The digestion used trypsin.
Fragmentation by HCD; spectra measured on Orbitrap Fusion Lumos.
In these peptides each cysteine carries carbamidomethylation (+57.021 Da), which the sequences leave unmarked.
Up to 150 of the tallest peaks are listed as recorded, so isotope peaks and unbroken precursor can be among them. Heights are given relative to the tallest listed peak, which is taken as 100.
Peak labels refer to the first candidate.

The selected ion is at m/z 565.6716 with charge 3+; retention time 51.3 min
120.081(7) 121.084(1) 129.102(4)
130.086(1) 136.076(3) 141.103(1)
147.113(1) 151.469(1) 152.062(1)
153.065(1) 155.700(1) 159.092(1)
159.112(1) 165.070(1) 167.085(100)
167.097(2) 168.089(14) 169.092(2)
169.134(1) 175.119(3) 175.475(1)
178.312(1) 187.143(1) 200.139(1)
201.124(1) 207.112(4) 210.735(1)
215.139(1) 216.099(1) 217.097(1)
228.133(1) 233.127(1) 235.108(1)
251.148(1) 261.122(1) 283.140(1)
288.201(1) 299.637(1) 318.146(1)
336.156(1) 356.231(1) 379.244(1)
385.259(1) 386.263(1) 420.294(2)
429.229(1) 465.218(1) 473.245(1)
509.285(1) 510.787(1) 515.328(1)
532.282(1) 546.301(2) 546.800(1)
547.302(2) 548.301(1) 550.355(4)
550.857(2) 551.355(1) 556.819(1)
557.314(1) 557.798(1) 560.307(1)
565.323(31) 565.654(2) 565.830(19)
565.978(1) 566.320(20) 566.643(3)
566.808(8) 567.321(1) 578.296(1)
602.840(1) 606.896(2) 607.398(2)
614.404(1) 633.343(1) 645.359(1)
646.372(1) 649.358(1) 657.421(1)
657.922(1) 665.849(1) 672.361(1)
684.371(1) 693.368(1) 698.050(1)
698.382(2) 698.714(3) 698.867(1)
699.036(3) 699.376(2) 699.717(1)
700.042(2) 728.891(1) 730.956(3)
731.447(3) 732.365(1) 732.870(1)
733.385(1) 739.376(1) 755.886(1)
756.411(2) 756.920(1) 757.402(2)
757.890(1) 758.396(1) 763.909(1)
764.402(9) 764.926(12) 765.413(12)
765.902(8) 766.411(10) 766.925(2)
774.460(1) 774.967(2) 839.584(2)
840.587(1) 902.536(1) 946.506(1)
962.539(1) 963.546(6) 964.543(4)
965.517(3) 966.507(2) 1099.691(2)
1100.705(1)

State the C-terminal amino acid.
R, arginine.

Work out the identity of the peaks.
175.12 y1+, 839.58 y7+, 420.29 y7++, 1099.69 y9+, 550.36 y9++, 606.90 y10++, 657.42 y11++, 730.96 y12++, 774.46 y13++, 235.11 b2+, 693.37 b6+, 385.26 y3-NH3+, 217.10 b2-H2O+, 465.22 b4-H2O+, 578.30 b5-H2O+, 207.11 a2+, 120.08 imm F, 136.08 imm Y, 121.08 imm F isotope, 550.86 y9++ isotope, 551.36 y9++ 2nd isotope, 607.40 y10++ isotope, 657.92 y11++ isotope, 774.97 y13++ isotope, 840.59 y7+ isotope

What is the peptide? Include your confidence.
FSFTLPYPVKIKVR (near certain, 99%)

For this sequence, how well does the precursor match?
A theoretical m/z of 565.6713 puts the error at +0.6 ppm.

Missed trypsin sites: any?
Yes, 2; the enzyme did not cut after K10 and K12.